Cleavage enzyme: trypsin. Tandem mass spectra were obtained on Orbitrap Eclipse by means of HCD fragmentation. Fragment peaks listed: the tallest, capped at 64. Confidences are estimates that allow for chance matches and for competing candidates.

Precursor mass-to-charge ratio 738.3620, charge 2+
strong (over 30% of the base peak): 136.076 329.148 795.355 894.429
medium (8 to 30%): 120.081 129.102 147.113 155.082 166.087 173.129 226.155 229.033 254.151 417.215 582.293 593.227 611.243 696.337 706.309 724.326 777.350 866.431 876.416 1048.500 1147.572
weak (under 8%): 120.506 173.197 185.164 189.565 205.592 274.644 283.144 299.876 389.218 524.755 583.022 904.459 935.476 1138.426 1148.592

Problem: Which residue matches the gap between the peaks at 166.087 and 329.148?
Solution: Taking the difference yields 163.061, in agreement with tyrosine (Y), residue mass 163.063.

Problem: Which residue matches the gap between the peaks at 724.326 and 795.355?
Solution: The step is 71.029; alanine (A) has residue mass 71.037 and matches it.

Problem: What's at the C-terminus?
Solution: Phenylalanine, F.

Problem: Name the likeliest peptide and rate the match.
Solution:
  EEGSAHLAVPGVYF - near certain, 99%

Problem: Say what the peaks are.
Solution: 120.081: Imm-F | 136.076: Imm-Y | 155.082: int PG | 166.087: y1 | 254.151: int VPG | 329.148: y2 | 417.215: int PGVY | 524.755: b11(2+) | 582.293: y5 | 593.227: b6-H2O | 611.243: b6 | 706.309: b7-H2O | 724.326: b7 | 777.350: b8-H2O | 795.355: b8 | 866.431: a9 | 876.416: b9-H2O | 894.429: b9 | 1048.500: b11 | 1147.572: b12